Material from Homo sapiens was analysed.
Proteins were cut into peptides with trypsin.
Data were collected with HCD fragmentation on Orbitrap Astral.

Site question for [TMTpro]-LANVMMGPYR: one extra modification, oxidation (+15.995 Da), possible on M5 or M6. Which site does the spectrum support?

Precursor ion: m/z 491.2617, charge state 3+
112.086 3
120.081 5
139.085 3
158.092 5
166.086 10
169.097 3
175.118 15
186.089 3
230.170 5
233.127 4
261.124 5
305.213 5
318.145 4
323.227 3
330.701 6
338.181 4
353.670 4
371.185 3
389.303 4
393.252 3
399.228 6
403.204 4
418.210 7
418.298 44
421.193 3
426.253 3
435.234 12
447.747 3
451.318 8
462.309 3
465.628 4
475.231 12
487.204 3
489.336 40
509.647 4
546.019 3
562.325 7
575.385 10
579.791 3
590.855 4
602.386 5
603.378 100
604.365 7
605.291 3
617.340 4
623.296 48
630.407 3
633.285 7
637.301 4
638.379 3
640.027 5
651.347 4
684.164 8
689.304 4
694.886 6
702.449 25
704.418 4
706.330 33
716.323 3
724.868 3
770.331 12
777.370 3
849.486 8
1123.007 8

When tested against y5 at 623.296 and b5 at 849.486, the placement at M5 holds and the placement at M6 does not. It is on M5, making the peptide [TMTpro]-LANVM[Oxidation]MGPYR.

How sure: 99%
Peak assignments: 175.118 y1 | 338.181 y2 | 435.234 y3 | 623.296 y5 | 770.331 y6 | 418.298 b1 | 489.336 b2 | 603.378 b3 | 702.449 b4 | 849.486 b5 | 158.092 y1-NH3 | 418.210 y3-NH3 | 475.231 y4-NH3 | 706.330 y6-CH4SO | 575.385 a3 | 186.089 int AN | 233.127 int PY-CO | 261.124 int PY | 318.145 int GPY | 112.086 immonium R-NH3 | 305.213 cleaved tag